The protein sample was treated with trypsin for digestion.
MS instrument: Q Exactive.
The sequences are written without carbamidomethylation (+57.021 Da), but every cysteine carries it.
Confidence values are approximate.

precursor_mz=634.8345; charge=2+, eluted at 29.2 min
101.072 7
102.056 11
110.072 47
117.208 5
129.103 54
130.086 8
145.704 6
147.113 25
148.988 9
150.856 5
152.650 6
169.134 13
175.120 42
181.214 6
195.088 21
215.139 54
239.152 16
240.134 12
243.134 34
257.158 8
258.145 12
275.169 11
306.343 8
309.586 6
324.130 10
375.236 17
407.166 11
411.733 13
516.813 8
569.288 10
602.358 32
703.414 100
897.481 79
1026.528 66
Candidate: IEEGHTNLSIR (99%)
Monoisotopic mass: 1267.6521 Da; Share of listed intensity explained: 69%; Bond coverage: 6 of 10; Observed mass: 1267.654 Da; Residues the ladder does not order: I1-E2, G4-H5, N7-L8, S9-I10
What each peak is:
y(6)	703.414
y(8)	897.481
y(9)	1026.528
a(2)	215.139
imm. H	110.072
y(1)	175.120
b(2)	243.134
y(5)	602.358
internal GH	195.088
y(3)	375.236
y(7)-H2O^2	411.733
imm. E	102.056
y(10)-H2O^2	569.288
internal EGH	324.130